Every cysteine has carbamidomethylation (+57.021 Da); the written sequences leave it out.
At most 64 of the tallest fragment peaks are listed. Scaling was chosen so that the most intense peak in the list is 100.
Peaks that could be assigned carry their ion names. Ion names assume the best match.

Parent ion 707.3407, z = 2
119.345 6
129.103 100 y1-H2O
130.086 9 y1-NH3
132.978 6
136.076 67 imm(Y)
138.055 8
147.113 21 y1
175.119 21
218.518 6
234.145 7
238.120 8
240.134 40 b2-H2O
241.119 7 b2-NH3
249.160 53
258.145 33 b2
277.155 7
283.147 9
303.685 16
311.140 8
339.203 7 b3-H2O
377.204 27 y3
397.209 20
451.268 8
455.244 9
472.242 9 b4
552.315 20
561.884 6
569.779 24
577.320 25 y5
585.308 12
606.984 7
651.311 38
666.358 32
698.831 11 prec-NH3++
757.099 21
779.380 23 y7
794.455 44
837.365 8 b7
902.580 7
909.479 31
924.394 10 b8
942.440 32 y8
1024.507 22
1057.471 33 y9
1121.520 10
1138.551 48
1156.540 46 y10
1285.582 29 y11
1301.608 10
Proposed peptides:
* KEVDYSDSLTEK (almost certain, 99%)
Modified residues: none
Molecular formula: C60H96N14O25
Calculated monoisotopic mass: 1412.6671 Da
Intensity explained: 51%
Bonds covered: 9 of 11
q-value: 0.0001
Precursor neutral mass: 1412.667 Da
Residues the ladder does not order: S6-D7, T10-E11

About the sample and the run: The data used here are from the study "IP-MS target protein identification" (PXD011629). Recorded for this sample: material: SDS-PAGE gel band of immunoprecipitate; treatment: immunoprecipitation with monoclonal antibody; extract: antibody pull-down, in-gel digest. The peptides result from digestion with trypsin. Dissociation method: HCD.